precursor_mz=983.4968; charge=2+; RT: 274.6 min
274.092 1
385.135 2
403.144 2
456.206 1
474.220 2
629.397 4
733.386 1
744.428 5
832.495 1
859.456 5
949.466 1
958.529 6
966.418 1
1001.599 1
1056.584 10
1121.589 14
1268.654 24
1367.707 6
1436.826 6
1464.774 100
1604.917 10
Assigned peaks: 629.40 is y5; 744.43 is y6 +D; 859.46 is y7 +D; 958.53 is y8 +V; 1121.59 is y9 +Y; 1268.65 is y10 +F; 1367.71 is y11 +V; 1464.77 is y12 +P; 403.14 is b4; 385.14 is b4-H2O
Peptide call: EGTDVPVFYVDDLLVER (high, 99%)
Modified residues: none; Formula: C89H136N20O30; Monoisotopic mass: 1964.9731 Da; Error: +3.0 ppm; Share of listed intensity explained: 82%; Bond coverage: 9 of 16; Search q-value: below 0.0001; Protein: Tic22-like family protein (BN1205_033410, V5B4E7); Organism: Toxoplasma gondii; Precursor neutral mass: 1964.979 Da; Stretches of unproven order: E1-D4, L13-R17

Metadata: The study's record names Homo sapiens and Toxoplasma gondii RH. Experimental condition: strain: RH AP2XII-1 mAID / AP2XI-2 mAID; material: infected human foreskin fibroblast cells; genotype: AP2XII-1 and AP2XI-2 conditional double knockdown (auxin-inducible degron); treatment: indole-3-acetic acid (AP2 depletion); time: 48 h; medium: DMEM with 10% fetal bovine serum. enzyme=trypsin. The instrument used was Q Exactive HF.